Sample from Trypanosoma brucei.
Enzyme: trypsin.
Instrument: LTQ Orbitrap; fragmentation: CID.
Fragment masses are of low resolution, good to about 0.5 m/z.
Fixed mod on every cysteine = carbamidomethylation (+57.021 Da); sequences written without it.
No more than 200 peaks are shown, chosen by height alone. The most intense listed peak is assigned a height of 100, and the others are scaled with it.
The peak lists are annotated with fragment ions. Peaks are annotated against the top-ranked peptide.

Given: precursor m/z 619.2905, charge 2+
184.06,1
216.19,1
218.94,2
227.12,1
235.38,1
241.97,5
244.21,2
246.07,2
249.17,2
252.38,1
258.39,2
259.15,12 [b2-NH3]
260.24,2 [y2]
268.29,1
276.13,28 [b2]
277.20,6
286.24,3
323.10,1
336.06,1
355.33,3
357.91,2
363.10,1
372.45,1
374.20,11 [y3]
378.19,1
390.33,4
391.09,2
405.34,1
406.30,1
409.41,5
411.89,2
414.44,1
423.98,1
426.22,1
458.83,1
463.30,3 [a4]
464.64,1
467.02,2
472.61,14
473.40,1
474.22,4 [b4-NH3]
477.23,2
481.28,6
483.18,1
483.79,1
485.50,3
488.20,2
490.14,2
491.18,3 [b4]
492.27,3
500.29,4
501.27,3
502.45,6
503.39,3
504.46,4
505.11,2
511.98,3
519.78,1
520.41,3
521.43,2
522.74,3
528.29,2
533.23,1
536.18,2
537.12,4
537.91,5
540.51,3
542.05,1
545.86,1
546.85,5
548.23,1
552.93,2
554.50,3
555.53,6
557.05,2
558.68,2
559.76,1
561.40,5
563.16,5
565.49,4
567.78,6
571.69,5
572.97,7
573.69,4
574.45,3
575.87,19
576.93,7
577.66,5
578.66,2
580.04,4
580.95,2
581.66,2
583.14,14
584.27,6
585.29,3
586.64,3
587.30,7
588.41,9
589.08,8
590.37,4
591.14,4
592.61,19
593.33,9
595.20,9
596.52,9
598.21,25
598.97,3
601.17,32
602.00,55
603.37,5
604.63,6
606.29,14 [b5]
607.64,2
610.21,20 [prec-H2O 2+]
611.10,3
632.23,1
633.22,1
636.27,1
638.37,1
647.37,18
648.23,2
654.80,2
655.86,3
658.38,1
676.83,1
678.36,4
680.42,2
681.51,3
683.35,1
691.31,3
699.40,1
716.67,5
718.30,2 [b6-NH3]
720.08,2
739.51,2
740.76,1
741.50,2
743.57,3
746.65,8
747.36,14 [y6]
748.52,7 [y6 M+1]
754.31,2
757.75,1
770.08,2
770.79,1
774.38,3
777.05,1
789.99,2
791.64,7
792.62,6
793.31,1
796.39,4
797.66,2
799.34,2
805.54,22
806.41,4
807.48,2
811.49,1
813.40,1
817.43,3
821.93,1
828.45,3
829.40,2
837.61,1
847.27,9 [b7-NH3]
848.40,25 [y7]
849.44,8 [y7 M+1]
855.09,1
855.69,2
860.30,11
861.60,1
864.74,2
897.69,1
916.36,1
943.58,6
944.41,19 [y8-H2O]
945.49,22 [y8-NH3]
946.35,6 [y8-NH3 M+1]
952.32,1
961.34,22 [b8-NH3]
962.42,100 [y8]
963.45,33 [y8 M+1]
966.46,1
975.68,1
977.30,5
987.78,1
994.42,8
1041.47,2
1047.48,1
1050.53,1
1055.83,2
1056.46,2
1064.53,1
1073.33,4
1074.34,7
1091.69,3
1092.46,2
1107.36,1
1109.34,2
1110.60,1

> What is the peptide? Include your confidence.
FQNTDEENIK, probability 99%

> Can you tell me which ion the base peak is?
Peak m/z 962.42 -> y8: the last 8 residues (NTDEENIK), charge 1+.